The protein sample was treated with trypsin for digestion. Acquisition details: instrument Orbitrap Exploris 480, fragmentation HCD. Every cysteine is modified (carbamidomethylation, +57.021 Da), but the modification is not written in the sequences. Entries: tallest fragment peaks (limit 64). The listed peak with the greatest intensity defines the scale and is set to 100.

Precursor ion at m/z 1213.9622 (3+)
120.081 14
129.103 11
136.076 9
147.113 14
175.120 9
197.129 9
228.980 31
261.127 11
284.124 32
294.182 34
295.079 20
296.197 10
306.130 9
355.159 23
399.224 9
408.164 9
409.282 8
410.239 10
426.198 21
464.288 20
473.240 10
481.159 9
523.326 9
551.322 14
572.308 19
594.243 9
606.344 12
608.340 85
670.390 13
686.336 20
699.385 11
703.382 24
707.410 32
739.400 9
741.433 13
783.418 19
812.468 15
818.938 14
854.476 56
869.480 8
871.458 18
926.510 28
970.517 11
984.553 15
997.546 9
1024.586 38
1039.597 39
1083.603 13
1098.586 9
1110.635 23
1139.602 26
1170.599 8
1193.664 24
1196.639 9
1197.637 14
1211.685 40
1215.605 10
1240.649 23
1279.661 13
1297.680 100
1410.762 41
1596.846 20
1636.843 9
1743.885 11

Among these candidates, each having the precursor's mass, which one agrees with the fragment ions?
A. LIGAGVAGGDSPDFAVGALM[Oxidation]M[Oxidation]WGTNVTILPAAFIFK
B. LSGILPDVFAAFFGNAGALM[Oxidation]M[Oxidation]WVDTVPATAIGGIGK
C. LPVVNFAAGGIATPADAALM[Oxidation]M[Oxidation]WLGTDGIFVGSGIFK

Best fit: C

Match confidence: almost certain, 99%
Annotation: 120.081 is F immonium, 129.103 is y1-H2O, 147.113 is y1, 197.129 is internal PV, 261.127 is internal LM[Oxidation], 284.124 is internal PAD, 294.182 is y2, 295.079 is internal M[Oxidation]M[Oxidation], 296.197 is internal PVV, 355.159 is internal PADA, 408.164 is internal LM[Oxidation]M[Oxidation], 409.282 is b4, 410.239 is internal PVVN, 426.198 is internal PADAA, 464.288 is y4, 481.159 is internal M[Oxidation]M[Oxidation]W, 523.326 is b5, 551.322 is y5, 594.243 is internal LM[Oxidation]M[Oxidation]W, 608.340 is y6, 670.390 is b6, 707.410 is y7, 741.433 is b7, 812.468 is b8, 854.476 is y8, 869.480 is b9, 926.510 is b10, 1024.586 is y10, 1039.597 is b11, 1110.635 is b12, 1139.602 is y11, 1193.664 is b13-H2O, 1211.685 is b13, 1240.649 is y12, 1279.661 is y13-H2O, 1297.680 is y13, 1410.762 is y14, 1596.846 is y15, 1743.885 is y16